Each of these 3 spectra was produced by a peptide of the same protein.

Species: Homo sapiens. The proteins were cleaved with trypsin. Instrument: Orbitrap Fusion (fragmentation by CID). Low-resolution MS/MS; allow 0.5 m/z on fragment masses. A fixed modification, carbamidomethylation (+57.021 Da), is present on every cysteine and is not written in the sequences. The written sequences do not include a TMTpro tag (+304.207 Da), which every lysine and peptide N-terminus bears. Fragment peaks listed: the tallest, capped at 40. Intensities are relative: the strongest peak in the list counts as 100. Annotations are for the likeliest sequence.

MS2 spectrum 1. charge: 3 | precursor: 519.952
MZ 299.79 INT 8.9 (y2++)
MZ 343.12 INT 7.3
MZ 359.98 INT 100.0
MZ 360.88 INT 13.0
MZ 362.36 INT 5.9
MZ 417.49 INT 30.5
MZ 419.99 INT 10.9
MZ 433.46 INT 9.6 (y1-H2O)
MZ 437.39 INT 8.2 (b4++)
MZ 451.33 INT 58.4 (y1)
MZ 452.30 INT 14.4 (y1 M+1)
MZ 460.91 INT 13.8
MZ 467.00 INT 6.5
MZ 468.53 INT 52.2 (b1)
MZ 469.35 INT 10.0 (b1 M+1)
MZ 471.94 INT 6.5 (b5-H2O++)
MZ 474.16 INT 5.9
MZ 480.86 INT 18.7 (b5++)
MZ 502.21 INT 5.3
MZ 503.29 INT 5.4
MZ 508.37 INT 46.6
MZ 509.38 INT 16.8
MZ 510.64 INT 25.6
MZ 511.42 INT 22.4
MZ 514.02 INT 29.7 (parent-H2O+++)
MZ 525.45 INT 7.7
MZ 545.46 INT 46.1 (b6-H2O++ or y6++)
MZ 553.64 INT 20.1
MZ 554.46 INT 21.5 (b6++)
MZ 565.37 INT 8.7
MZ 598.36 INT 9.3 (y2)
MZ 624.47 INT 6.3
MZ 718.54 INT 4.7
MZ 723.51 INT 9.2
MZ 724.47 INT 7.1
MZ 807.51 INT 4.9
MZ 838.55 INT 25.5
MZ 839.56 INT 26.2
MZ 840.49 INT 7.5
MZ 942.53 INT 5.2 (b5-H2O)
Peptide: YFEESFK
Confidence: very high, 98%
Other contenders: none close

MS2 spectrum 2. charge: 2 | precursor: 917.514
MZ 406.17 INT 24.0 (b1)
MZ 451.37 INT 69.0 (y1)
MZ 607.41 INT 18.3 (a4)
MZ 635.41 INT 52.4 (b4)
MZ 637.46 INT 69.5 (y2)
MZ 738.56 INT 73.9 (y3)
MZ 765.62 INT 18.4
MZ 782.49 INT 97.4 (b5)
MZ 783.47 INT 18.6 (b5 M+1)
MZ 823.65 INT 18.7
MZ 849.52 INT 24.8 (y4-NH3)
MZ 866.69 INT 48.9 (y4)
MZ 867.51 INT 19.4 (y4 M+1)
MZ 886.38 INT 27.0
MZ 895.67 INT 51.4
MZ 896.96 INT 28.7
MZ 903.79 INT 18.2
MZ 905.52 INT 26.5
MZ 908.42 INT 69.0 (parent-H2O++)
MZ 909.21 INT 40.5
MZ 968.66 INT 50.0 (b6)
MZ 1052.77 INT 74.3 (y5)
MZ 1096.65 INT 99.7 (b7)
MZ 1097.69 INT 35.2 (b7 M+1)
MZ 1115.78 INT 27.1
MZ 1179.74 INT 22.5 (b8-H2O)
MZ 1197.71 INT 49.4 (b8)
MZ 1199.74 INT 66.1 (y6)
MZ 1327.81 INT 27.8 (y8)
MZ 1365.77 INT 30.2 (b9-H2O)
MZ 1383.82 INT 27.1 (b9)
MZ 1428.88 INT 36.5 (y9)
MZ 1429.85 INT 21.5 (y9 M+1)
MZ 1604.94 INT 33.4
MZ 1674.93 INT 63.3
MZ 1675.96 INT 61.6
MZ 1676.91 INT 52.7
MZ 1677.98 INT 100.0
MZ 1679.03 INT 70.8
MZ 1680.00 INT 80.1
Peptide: TTGAFWQTWK
Confidence: very high, 99%
Other contenders: none close

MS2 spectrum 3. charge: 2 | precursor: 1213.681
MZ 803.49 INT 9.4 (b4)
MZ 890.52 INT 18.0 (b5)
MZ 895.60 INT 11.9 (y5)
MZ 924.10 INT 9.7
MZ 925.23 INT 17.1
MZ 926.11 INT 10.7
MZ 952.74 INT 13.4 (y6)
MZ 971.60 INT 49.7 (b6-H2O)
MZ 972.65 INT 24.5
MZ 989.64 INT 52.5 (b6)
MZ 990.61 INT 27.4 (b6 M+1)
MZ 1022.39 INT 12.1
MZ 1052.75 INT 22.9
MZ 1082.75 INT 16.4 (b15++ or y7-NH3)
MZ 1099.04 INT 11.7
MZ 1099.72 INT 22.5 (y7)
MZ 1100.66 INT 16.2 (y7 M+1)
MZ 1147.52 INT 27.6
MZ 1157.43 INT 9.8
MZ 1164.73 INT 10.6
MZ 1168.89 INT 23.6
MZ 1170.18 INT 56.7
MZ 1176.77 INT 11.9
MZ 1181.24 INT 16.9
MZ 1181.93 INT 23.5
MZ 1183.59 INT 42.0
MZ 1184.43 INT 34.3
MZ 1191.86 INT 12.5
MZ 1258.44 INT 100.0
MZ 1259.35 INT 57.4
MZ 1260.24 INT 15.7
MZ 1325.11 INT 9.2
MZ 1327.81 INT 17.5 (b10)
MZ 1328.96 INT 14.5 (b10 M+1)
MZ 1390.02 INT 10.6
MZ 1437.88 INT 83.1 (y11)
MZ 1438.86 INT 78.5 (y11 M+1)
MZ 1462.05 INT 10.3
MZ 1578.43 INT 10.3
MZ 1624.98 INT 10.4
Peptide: LEQQSVPAAVFGSLKED
Confidence: very high, 99%
Other contenders: none close

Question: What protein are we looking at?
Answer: Pre-mRNA-splicing factor SYF1 (XAB2, Q9HCS7).

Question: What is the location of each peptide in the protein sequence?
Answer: YFEESFK (533-539), TTGAFWQTWK (699-708), LEQQSVPAAVFGSLKED (839-855).

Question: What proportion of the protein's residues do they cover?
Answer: Covered residues: 34/855 (4%).